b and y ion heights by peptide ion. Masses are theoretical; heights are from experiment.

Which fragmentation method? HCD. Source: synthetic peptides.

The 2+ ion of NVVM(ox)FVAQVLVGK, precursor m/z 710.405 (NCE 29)
#1 147.113   591 [y1]
#2 204.134   3591 [y2]
#3 214.119   9999 [b2]
#4 303.203   2142 [y3]
#5 313.187   4550 [b3]
#6 416.287   2086 [y4]
#7 460.222   2315 [b4]
#8 515.355   818 [y5]
#9 603.849   913 [y11^2+]
#10 643.414   865 [y6]
#11 714.451   5829 [y7]
#12 813.519   2600 [y8]
#13 960.588   7612 [y9]
#14 1107.623   5224 [y10]
#15 1206.692   3403 [y11]

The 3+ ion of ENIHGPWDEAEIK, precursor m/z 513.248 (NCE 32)
#1 147.113   4033 [y1]
#2 230.642   112 [y4^2+]
#3 244.093   619 [b2]
#4 260.197   7153 [y2]
#5 352.677   195 [y6^2+]
#6 357.177   101 [b3]
#7 389.239   1393 [y3]
#8 417.698   107 [b7^2+]
#9 460.277   6391 [y4]
#10 494.236   693 [b4]
#11 494.243   693 [y8^2+]
#12 522.753   101 [y9^2+]
#13 539.733   120 [b9^2+]
#14 551.257   724 [b5]
#15 575.252   127 [b10^2+]
#16 589.319   5771 [y5]
#17 591.283   2145 [y10^2+]
#18 647.825   469 [y11^2+]
#19 704.346   9999 [y6]
#20 704.846   475 [y12^2+]
#21 834.389   268 [b7]
#22 890.425   1467 [y7]
#23 949.416   348 [b8]
#24 987.478   572 [y8]
#25 1044.500   1305 [y9]
#26 1078.459   142 [b9]
#27 1149.496   272 [b10]
#28 1181.559   129 [y10]
#29 1278.539   135 [b11]

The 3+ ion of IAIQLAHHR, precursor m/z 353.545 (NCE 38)
#1 175.119   9999 [y1]
#2 185.128   2184 [b2]
#3 225.122   2666 [y3^2+]
#4 260.641   791 [y4^2+]
#5 312.178   4748 [y2]
#6 317.183   369 [y5^2+]
#7 449.237   3347 [y3]
#8 520.274   7153 [y4]
#9 633.358   5873 [y5]
#10 761.417   4467 [y6]

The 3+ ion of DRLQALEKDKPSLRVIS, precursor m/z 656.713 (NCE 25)
#1 106.050   148 [y1]
#2 219.134   121 [y2]
#3 386.240   384 [y7^2+]
#4 450.287   1972 [y8^2+]
#5 477.772   147 [b8^2+]
#6 507.801   664 [y9^2+]
#7 535.285   2197 [b9^2+]
#8 571.848   884 [y10^2+]
#9 587.388   133 [y5]
#10 599.333   9999 [b10^2+]
#11 636.370   279 [y11^2+]
#12 647.859   660 [b11^2+]
#13 674.420   339 [y6]
#14 697.399   637 [b6]
#15 771.472   5883 [y7]
#16 826.442   1305 [b7]
#17 899.567   585 [y8]
#18 954.537   536 [b8]
#19 1014.594   602 [y9]
#20 1069.564   729 [b9]

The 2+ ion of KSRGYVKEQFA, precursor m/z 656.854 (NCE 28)
#1 237.123   796 [y2]
#2 365.182   806 [y3]
#3 372.235   432 [b3]
#4 410.245   267 [b7^2+]
#5 474.767   562 [b8^2+]
#6 494.225   221 [y4]
#7 538.796   6674 [b9^2+]
#8 592.320   364 [b5]
#9 592.807   422 [y10^2+]
#10 612.330   9999 [b10^2+]
#11 622.320   777 [y5]
#12 691.389   1550 [b6]
#13 819.484   1866 [b7]
#14 941.473   168 [y8]
#15 948.526   1682 [b8]
#16 1076.585   472 [b9]

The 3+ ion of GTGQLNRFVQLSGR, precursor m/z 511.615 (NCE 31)
#1 159.076   1295 [b2]
#2 175.119   432 [y1]
#3 216.632   83 [y4^2+]
#4 232.140   373 [y2]
#5 280.661   50 [y5^2+]
#6 319.172   1788 [y3]
#7 344.156   191 [b4]
#8 364.196   159 [b7^2+]
#9 432.257   2778 [y4]
#10 457.241   59 [b5]
#11 481.780   633 [y8^2+]
#12 487.264   68 [b9^2+]
#13 538.802   4191 [y9^2+]
#14 560.315   3869 [y5]
#15 595.344   6757 [y10^2+]
#16 651.352   599 [b12^2+]
#17 659.373   2600 [y11^2+]
#18 659.383   2600 [y6]
#19 679.862   1384 [b13^2+]
#20 687.884   9999 [y12^2+]
#21 727.385   249 [b7]
#22 806.452   532 [y7]
#23 874.453   436 [b8]
#24 973.521   282 [b9]
#25 1101.580   56 [b10]

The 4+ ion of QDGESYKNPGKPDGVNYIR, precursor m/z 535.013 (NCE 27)
#1 175.119   962 [y1]
#2 226.137   322 [y3^2+]
#3 244.093   568 [b2]
#4 283.158   712 [y4^2+]
#5 288.203   1666 [y2]
#6 405.888   3474 [y11^3+]
#7 430.157   206 [b4]
#8 443.902   409 [y12^3+]
#9 451.266   3037 [y3]
#10 467.243   4458 [y8^2+]
#11 472.885   154 [b13^3+]
#12 486.600   1188 [y13^3+]
#13 524.914   131 [b15^3+]
#14 540.955   386 [y14^3+]
#15 559.801   1213 [y10^2+]
#16 565.309   8261 [y4]
#17 569.965   2325 [y15^3+]
#18 608.328   9999 [y11^2+]
#19 612.979   195 [y16^3+]
#20 631.987   3952 [y17^3+]
#21 665.349   3623 [y12^2+]
#22 670.329   3520 [y18^3+]
#23 680.252   182 [b6]
#24 721.399   1583 [y6]
#25 808.347   605 [b7]
#26 810.928   151 [y14^2+]
#27 836.426   724 [y7]
#28 854.444   312 [y15^2+]
#29 933.479   3982 [y8]
#30 1076.464   255 [b10]

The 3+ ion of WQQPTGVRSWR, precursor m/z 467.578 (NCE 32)
#1 175.119   1492 [y1]
#2 302.669   119 [y4^2+]
#3 315.145   1238 [b2]
#4 352.204   84 [y5^2+]
#5 361.198   209 [y2]
#6 380.714   490 [y6^2+]
#7 431.238   588 [y7^2+]
#8 443.204   228 [b3]
#9 448.230   696 [y3]
#10 479.764   9999 [y8^2+]
#11 543.794   8393 [y9^2+]
#12 604.331   113 [y4]
#13 607.823   6718 [y10^2+]
#14 703.400   68 [y5]
#15 760.421   82 [y6]
#16 861.469   131 [y7]
#17 958.522   302 [y8]
#18 1040.527   69 [b9]

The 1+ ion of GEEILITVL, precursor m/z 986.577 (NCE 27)
#1 187.071   1048 [b2]
#2 231.170   550 [y2]
#3 316.114   3979 [b3]
#4 429.198   7392 [b4]
#5 445.302   399 [y4]
#6 542.282   9999 [b5]
#7 655.366   2212 [b6]
#8 756.414   2077 [b7]
#9 855.482   556 [b8]

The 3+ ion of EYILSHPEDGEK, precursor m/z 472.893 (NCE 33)
#1 147.113   3862 [y1]
#2 276.155   264 [y2]
#3 293.113   573 [b2]
#4 333.177   2257 [y3]
#5 337.653   557 [y6^2+]
#6 406.183   3340 [y7^2+]
#7 448.204   1053 [y4]
#8 449.699   3254 [y8^2+]
#9 485.237   168 [b8^2+]
#10 506.241   4516 [y9^2+]
#11 562.783   1468 [y10^2+]
#12 577.246   368 [y5]
#13 674.299   9999 [y6]
#14 811.358   528 [y7]
#15 898.390   1223 [y8]
#16 1011.474   277 [y9]

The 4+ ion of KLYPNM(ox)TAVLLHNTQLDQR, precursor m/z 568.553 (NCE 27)
#1 175.119   998 [y1]
#2 242.186   694 [b2]
#3 303.178   5537 [y2]
#4 308.676   644 [b5^2+]
#5 382.194   2578 [b6^2+]
#6 405.250   3286 [b3]
#7 413.226   191 [y10^3+]
#8 418.204   967 [y3]
#9 432.718   1056 [b7^2+]
#10 437.723   263 [y7^2+]
#11 468.236   540 [b8^2+]
#12 502.302   512 [b4]
#13 506.252   2534 [y8^2+]
#14 517.771   249 [b9^2+]
#15 531.289   1526 [y4]
#16 538.289   232 [b14^3+]
#17 552.623   264 [y14^3+]
#18 562.794   2734 [y9^2+]
#19 616.345   3444 [b5]
#20 619.336   5092 [y10^2+]
#21 622.988   2263 [y16^3+]
#22 659.347   920 [y5]
#23 668.870   9999 [y11^2+]
#24 677.342   753 [y17^3+]
#25 699.384   257 [b12^2+]
#26 704.389   5156 [y12^2+]
#27 754.913   4633 [y13^2+]
#28 760.395   1079 [y6]
#29 763.381   1016 [b6]
#30 828.430   298 [y14^2+]
#31 864.428   735 [b7]
#32 874.438   1900 [y7]
#33 935.466   622 [b8]
#34 1011.497   930 [y8]

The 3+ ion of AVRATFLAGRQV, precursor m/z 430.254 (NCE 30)
#1 118.086   277 [y1]
#2 171.113   107 [b2]
#3 246.145   115 [y2]
#4 250.153   69 [b5^2+]
#5 265.656   280 [y5^2+]
#6 322.198   263 [y6^2+]
#7 323.687   151 [b6^2+]
#8 402.246   219 [y3]
#9 459.267   4465 [y4]
#10 499.299   1693 [b5]
#11 522.309   123 [b10^2+]
#12 530.305   9999 [y5]
#13 559.825   173 [y10^2+]
#14 643.389   1503 [y6]
#15 646.367   6010 [b6]
#16 759.451   1257 [b7]
#17 790.457   93 [y7]

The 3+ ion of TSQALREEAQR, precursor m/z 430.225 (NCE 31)
#1 175.119   1028 [y1]
#2 189.087   1167 [b2]
#3 303.178   202 [y2]
#4 374.215   633 [y3]
#5 394.704   675 [y6^2+]
#6 451.246   1517 [y7^2+]
#7 486.765   6327 [y8^2+]
#8 503.257   484 [y4]
#9 550.794   9999 [y9^2+]
#10 594.310   7880 [y10^2+]
#11 632.300   451 [y5]

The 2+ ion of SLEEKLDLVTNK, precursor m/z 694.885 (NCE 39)
#1 147.113   4035 [y1]
#2 201.123   9999 [b2]
#3 261.156   5527 [y2]
#4 330.166   2910 [b3]
#5 362.203   7021 [y3]
#6 408.211   168 [b7^2+]
#7 459.209   1351 [b4]
#8 461.272   2042 [y4]
#9 465.785   438 [y8^2+]
#10 574.356   1920 [y5]
#11 587.304   781 [b5]
#12 689.383   2102 [y6]
#13 700.388   2302 [b6]
#14 802.467   2612 [y7]
#15 815.415   3466 [b7]
#16 928.499   1391 [b8]
#17 930.562   1033 [y8]
#18 1027.567   440 [b9]
#19 1059.604   879 [y9]
#20 1188.647   979 [y10]